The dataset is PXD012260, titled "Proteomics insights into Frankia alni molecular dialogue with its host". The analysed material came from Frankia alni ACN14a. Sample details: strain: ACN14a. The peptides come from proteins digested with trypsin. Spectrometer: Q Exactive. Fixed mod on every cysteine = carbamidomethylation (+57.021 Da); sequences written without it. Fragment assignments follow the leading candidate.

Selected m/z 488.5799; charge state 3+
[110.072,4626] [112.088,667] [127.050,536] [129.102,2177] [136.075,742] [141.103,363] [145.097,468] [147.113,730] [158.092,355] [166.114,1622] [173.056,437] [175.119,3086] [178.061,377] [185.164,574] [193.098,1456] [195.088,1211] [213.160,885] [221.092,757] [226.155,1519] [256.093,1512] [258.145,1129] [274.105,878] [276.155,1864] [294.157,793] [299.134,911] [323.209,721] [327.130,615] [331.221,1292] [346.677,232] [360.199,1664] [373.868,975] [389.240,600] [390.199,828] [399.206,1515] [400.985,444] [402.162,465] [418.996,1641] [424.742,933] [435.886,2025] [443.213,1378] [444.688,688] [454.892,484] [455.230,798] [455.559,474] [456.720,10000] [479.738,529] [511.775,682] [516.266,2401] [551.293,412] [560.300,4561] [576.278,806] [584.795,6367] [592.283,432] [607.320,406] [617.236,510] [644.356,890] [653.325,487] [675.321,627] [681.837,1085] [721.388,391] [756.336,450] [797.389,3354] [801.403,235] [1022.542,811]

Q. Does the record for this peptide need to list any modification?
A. Nope.

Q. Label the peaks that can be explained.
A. 110.072 is imm. H, 112.088 is imm. R-NH3, 158.092 is y1-NH3, 173.056 is b2, 175.119 is y1, 256.093 is b3-H2O, 274.105 is b3, 323.209 is int PPK, 327.130 is b4-H2O, 390.199 is y7-H2O 2+, 399.206 is y3, 511.775 is y9 2+, 551.293 is y10-H2O 2+, 560.300 is y10 2+, 797.389 is y7, 1022.542 is y9

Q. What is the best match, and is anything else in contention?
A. GDTAPPKPSVDHSR (0.99)

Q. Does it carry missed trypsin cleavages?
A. The peptide contains none.

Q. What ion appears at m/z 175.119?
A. m/z 175.119 is due to y1, that is, the last residue (R), charge 1+.